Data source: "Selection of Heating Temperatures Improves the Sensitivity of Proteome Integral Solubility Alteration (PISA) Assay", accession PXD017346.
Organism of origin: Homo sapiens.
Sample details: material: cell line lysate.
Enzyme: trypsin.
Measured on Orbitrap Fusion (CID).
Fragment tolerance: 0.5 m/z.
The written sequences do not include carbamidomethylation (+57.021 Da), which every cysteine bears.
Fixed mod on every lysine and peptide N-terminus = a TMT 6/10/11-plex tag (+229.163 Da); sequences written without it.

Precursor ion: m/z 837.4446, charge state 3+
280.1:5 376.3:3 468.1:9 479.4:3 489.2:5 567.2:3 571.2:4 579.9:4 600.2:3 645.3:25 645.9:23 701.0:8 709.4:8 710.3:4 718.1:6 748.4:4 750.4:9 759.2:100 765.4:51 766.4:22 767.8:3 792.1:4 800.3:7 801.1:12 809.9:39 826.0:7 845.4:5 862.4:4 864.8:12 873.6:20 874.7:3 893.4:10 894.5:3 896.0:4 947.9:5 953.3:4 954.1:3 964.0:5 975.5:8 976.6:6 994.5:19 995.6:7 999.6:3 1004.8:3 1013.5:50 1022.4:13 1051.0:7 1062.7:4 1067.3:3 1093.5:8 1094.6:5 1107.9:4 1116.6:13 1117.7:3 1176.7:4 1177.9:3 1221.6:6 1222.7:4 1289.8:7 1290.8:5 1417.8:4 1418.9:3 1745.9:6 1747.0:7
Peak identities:
m/z 280.1: y2
m/z 468.1: y4
m/z 567.2: y5
m/z 571.2: b3
m/z 645.3: b10^2
m/z 709.4: b11^2
m/z 748.4: y7-17
m/z 750.4: b12-18^2 or b12-17^2
m/z 759.2: b12^2
m/z 765.4: y7
m/z 766.4: y7 M+1
m/z 809.9: b13^2
m/z 862.4: b6
m/z 864.8: b14-18^2
m/z 873.6: b14^2
m/z 893.4: y8
m/z 894.5: y8 M+1
m/z 975.5: b7
m/z 976.6: b7 M+1
m/z 994.5: y9
m/z 995.6: y9 M+1
m/z 1013.5: b17-18^2
m/z 1022.4: b17^2
m/z 1062.7: b8
m/z 1093.5: y10
m/z 1094.6: y10 M+1
m/z 1176.7: b9
m/z 1177.9: b9 M+1
m/z 1221.6: y11
m/z 1222.7: y11 M+1
m/z 1289.8: b10
m/z 1290.8: b10 M+1
m/z 1417.8: b11
m/z 1418.9: b11 M+1
m/z 1745.9: b14
m/z 1747.0: b14 M+1
Peptide call: LLDFGSLSNLQVTQPTVGMNF (99%)
PTMs: only the fixed ones
Elemental formula: C110[13C]4H181N26[15N]O34S
Calculated mass: 2509.3090 Da
Mass error: +1.2 ppm
Intensity explained: 76%
Protein's organism: Homo sapiens
Precursor neutral mass: 2509.312 Da
Termini: one end was not made by the enzyme
Stretches of unproven order: L1-D3, F4-S6, P15-T16, G18-M19, N20-F21